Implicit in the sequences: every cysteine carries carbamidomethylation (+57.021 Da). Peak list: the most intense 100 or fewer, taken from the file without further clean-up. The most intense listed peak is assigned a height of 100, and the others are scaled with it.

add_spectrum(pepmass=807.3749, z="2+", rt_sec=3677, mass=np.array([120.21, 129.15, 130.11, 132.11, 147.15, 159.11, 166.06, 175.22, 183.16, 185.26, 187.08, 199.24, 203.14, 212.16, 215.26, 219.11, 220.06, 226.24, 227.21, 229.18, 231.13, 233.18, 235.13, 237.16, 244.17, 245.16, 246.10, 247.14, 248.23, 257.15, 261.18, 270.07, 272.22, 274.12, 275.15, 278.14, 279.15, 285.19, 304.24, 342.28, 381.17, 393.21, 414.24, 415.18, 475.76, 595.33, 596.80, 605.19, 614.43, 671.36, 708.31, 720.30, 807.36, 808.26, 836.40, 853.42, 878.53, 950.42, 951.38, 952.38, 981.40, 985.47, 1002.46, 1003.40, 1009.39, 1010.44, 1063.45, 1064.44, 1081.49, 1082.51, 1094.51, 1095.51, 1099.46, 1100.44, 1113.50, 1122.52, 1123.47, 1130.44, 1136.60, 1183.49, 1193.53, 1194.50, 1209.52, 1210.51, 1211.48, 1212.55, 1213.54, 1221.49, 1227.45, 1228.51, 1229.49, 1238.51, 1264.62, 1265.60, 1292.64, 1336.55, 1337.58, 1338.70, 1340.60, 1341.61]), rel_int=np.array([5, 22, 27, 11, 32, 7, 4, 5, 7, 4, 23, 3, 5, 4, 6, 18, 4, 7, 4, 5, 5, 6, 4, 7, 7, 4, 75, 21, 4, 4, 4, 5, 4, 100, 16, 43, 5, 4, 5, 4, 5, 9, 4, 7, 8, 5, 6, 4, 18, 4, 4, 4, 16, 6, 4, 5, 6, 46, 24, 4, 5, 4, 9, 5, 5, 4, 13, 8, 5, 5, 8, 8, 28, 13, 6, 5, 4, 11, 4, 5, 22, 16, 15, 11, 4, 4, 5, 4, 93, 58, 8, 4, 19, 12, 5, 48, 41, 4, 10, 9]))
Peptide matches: no reliable match

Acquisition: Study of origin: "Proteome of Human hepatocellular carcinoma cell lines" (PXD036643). The sample comes from Homo sapiens. The sample: run type: fraction series; strain: HCCLM3; material: cultured cells; health: hepatocellular carcinoma; medium: DMEM with 10% fetal bovine serum; extract: whole-cell lysate tryptic peptides, high-pH reversed-phase fractionated; fraction: 5. The digesting enzyme was trypsin. Instrument: Q Exactive HF; fragmentation: HCD. The fragment scans are low resolution (about ±0.5 m/z).